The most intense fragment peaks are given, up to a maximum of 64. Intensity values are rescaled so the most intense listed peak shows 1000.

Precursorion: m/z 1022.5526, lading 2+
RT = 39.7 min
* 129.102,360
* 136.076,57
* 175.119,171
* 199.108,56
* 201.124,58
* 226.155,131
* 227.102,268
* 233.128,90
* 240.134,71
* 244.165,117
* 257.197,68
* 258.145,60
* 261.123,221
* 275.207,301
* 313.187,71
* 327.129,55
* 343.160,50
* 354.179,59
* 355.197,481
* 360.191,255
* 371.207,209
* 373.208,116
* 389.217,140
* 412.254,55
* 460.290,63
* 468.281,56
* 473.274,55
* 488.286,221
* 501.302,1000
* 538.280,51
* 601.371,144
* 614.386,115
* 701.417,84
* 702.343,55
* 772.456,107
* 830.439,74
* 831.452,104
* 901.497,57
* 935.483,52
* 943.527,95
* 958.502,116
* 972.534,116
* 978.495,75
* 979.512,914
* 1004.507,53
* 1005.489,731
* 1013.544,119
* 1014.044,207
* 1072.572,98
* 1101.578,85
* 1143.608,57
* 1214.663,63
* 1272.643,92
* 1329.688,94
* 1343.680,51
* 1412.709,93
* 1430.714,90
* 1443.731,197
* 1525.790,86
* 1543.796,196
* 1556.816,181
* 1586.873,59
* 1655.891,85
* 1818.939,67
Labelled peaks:
- 275.21: y2
- 501.30: y4
- 614.39: y5
- 701.42: y6
- 772.46: y7
- 901.50: y8
- 972.53: y9
- 1101.58: y10
- 1214.66: y11
- 1329.69: y12
- 1443.73: y13
- 1556.82: y14
- 1655.89: y15
- 1818.94: y16
- 958.50: y17 2+
- 226.16: b2
- 389.22: b3
- 488.29: b4
- 601.37: b5
- 830.44: b7
- 943.53: b8
- 1072.57: b9
- 1143.61: b10
- 1272.64: b11
- 1343.68: b12
- 1430.71: b13
- 1543.80: b14
- 129.10: y1-H2O
- 257.20: y2-H2O
- 371.21: b3-H2O
- 1412.71: b13-H2O
- 1525.79: b14-H2O
- 460.29: a4
- 1013.54: precursor-H2O 2+
- 1014.04: precursor-NH3 2+
- 199.11: internal PE-CO
- 201.12: internal SL
- 227.10: internal PE
- 233.13: internal PY-CO
- 240.13: internal EK-H2O
- 258.15: internal EK
- 261.12: internal PY
- 343.16: internal LND
- 355.20: internal PEK
- 360.19: internal PYV
- 468.28: internal LPEK
- 473.27: internal PYVL
- 702.34: internal PYVLND
- 136.08: Y immonium
Matches:
#1 KPYVLNDLEAEASLPEKK, firm, 99%
Calculated mass: 2043.0888 Da
Matched intensity: 73%
Protein: Nucleolar protein 16 (NOP16, Q9Y3C1)
Measured neutral mass: 2043.091 Da

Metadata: organism=Homo sapiens. Sample conditions: clinical group: histologically normal; time: fetal; material: testis; extract: basic reversed-phase peptide fractionation; method: basic reversed-phase fractionation, LTQ Orbitrap Elite; fraction: 22. Proteins were subjected to digestion with trypsin. Fragmentation technique: HCD.